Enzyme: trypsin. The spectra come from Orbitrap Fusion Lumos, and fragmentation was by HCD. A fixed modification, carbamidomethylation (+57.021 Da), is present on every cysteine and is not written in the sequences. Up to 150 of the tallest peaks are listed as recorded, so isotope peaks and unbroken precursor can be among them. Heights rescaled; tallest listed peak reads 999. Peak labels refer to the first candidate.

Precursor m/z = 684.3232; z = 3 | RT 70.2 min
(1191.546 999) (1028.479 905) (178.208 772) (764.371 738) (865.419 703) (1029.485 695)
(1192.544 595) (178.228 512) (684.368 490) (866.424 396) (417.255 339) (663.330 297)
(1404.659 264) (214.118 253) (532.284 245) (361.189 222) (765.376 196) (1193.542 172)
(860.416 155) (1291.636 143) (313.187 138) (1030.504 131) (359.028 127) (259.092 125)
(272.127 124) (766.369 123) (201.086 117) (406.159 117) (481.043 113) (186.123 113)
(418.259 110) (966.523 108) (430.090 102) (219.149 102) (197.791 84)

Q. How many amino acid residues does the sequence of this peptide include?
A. 16 amino acid residues.

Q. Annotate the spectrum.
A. y(2)+ at 417.255, y(3)+ at 532.284, y(4)+ at 663.330, y(5)+ at 764.371, y(6)+ at 865.419, y(7)+ at 1028.479, y(8)+ at 1191.546, y(10)+ at 1404.659, b(3)+ at 272.127, b(8)+ at 860.416, int. VN-CO at 186.123, int. AE at 201.086, int. VN at 214.118, int. EE at 259.092, int. VNV at 313.187, int. FVN at 361.189, int. EEF at 406.159, y(2)+ isotope at 418.259, y(5)+ isotope at 765.376, y(6)+ isotope at 866.424, y(7)+ isotope at 1029.485, y(8)+ isotope at 1192.544, y(8)+ 2nd isotope at 1193.542

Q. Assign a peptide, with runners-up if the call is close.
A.
- AAEEFVNVYYTTMDK(+114.04)R (0.99)